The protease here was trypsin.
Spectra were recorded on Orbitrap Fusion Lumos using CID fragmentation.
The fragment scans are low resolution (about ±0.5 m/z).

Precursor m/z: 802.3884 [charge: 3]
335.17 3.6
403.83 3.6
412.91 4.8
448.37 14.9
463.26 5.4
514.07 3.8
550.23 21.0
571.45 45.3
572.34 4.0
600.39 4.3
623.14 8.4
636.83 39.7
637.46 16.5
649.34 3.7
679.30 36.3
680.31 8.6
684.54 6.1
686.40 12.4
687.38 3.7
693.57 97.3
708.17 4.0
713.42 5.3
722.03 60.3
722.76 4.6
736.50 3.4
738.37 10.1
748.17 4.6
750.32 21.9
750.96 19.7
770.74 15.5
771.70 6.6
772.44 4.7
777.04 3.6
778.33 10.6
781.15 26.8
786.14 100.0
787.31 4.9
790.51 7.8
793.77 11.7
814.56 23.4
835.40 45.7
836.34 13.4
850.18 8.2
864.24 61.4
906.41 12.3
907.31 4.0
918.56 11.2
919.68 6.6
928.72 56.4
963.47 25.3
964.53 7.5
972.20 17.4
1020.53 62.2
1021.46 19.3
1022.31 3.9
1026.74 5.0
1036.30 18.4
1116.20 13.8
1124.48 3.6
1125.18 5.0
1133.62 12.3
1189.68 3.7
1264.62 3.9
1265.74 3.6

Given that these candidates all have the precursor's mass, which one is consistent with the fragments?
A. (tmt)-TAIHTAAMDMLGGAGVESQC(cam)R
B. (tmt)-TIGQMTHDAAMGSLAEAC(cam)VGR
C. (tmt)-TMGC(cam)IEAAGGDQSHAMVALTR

Answer: A
The b and y ion matches total 27 for A, 4 for B and 4 for C.

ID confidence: 99%
Ion assignments: {"y2": 335.17, "b6++": 412.91, "b7++": 448.37, "y3": 463.26, "y4": 550.23, "b9++": 571.45, "b10++": 636.83, "y5": 679.30, "y5 13C": 680.31, "b11-H2O++": 684.54, "b11++": 693.57, "b12++": 722.03, "b13++": 750.32, "b14-H2O++": 777.04, "y6": 778.33, "b14++": 786.14, "b15++": 814.56, "y7": 835.40, "y7 13C": 836.34, "b16++": 864.24, "y8": 906.41, "y8 13C": 907.31, "b17++": 928.72, "y9": 963.47, "y9 13C": 964.53, "b18++": 972.20, "y10": 1020.53, "y10 13C": 1021.46, "b19++": 1036.30, "b20++": 1116.20, "y11": 1133.62, "y12": 1264.62, "y12 13C": 1265.74}